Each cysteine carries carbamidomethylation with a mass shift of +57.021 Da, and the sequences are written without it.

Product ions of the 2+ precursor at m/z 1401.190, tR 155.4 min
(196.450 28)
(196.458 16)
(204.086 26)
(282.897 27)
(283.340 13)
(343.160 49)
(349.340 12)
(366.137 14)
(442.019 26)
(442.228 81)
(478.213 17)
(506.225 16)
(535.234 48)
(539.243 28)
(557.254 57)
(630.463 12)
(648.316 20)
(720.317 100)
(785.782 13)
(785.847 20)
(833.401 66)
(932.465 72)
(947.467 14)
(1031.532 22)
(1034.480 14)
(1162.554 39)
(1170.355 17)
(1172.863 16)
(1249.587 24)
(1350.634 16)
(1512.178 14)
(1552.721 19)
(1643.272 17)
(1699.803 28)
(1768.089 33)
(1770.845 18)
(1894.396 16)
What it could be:
  (ac)-TAQVDYLVVAFTTTSGASGELLGSDEK (confidence 99%)
Modifications: acetylation on the N-terminus
Elemental formula: C122H193N29O46
Monoisotopic mass: 2800.3655 Da
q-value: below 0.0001
Protein's organism: Sparus aurata
Residues the ladder does not order: T1-Q3, G16-S18, G19-L21, S24-K27
Peaks accounted for:
720.317: b6+
442.228: b4+
932.465: b8+
833.401: b7+
557.254: b5+
343.160: b3+
535.234: y5+
1162.554: y12+
1699.803: y17+
539.243: b5-H2O+
1249.587: y13+
1031.532: b9+
648.316: y6+
1552.721: y16+
1770.845: y18+
478.213: y4+
506.225: internal QVDY
1350.634: y14+
947.467: y9+

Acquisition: The sample is from Sparus aurata. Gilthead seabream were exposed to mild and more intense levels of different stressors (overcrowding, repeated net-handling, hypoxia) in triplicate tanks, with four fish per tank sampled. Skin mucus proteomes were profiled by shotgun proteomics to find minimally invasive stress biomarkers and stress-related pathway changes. Recorded for this sample: material: skin mucus; treatment: hypoxia. The digest was prepared with trypsin. Spectra were acquired on Q Exactive.